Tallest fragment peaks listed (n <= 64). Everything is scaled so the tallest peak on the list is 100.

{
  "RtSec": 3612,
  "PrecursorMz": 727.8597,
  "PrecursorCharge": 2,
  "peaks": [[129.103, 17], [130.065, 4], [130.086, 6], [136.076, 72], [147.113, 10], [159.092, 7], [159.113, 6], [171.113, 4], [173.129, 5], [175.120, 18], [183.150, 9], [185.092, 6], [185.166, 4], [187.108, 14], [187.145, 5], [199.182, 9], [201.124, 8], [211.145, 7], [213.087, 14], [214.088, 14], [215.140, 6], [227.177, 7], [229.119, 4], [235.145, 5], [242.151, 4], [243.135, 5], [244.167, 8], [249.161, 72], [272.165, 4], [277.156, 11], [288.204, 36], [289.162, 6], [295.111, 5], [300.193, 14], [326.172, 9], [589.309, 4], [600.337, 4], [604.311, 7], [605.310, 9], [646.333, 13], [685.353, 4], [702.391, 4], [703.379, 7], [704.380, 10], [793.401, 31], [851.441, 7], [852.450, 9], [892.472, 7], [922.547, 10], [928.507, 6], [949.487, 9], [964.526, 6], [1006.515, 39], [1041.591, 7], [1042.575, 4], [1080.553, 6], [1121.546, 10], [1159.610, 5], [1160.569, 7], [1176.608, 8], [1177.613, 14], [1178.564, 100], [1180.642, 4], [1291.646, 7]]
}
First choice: YIGDGGVFGWDLR
Conf.: 0.99
Other contenders: nothing close
PTMs: none | Calculated monoisotopic mass: 1453.6990 Da | Precursor error: +4.0 ppm | Intensity explained: 57% | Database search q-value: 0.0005 | Order taken from the database: W10-D11
Identified fragments: 136.076: imm. Y; 159.092: imm. W; 171.113: int(IG); 175.120: y(1); 201.124: int(DL-CO); 229.119: int(DL); 249.161: a(2); 277.156: b(2); 288.204: y(2); 589.309: y(4); 646.333: y(5); 793.401: y(6); 892.472: y(7); 949.487: y(8); 1006.515: y(9); 1121.546: y(10); 1178.564: y(11); 1291.646: y(12)

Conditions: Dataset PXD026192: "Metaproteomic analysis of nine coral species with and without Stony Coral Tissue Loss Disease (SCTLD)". Metaproteomic survey of the coral holobiont in nine reef-building coral species sampled as apparently healthy colonies or colonies with Stony Coral Tissue Loss Disease (SCTLD), to find molecular traits of disease progression shared across species. The runs here cover six species. The digestion used trypsin. The data come from Orbitrap Fusion Lumos.